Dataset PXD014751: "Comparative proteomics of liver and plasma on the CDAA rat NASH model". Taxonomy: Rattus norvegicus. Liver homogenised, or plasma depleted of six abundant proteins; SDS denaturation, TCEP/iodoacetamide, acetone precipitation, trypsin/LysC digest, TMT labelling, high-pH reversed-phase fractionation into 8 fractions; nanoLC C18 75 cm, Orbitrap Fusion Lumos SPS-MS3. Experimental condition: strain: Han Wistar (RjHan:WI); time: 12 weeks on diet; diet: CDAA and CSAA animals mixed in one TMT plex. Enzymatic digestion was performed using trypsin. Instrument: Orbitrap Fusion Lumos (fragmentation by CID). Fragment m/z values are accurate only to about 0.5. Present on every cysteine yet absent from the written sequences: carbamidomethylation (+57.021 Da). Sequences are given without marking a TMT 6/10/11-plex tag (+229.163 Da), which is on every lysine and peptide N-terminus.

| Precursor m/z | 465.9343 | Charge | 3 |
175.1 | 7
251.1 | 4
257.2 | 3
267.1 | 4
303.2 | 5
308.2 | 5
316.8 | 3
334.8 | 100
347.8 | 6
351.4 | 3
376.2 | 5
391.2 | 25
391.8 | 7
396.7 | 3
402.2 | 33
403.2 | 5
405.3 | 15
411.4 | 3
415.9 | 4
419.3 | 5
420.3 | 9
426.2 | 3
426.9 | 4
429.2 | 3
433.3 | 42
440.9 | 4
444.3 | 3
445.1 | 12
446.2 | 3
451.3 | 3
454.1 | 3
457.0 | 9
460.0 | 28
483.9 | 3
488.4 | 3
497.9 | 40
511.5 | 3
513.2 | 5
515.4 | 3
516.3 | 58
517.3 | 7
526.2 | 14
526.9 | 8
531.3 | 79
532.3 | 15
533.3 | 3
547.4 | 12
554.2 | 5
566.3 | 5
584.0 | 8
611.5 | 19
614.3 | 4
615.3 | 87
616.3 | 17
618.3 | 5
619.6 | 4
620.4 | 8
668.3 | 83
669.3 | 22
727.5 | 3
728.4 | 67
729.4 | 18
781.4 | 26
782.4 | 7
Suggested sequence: TNAVIHEVQR
Assignment confidence: 0.99
Could also be: none
Formula: C57[13C]4H103N18[15N]O18 | Monoisotopic mass: 1394.7833 Da | Error: -1.6 ppm | Explained intensity: 81% | Cleavages seen: 8 of 9 | Precursor neutral mass: 1394.781 Da | Order taken from the database: T1-N2
Annotated peaks: y1 at 175.1, y3 at 402.2, y4 at 531.3, y5 at 668.3, y5 2+ at 334.8, y6 at 781.4, y6 2+ at 391.2, y7 2+ at 440.9, b2 at 445.1, b3 at 516.3, b4 at 615.3, b5 at 728.4, b6 2+ at 433.3, b7 2+ at 497.9, b8 2+ at 547.4, b9 2+ at 611.5, a3 at 488.4, precursor-H2O 3+ at 460.0, y3 M+1 at 403.2, b2 M+1 at 446.2, b3 M+1 at 517.3, y4 M+1 at 532.3, b4 M+1 at 616.3, y5 M+1 at 669.3, b5 M+1 at 729.4, y6 M+1 at 782.4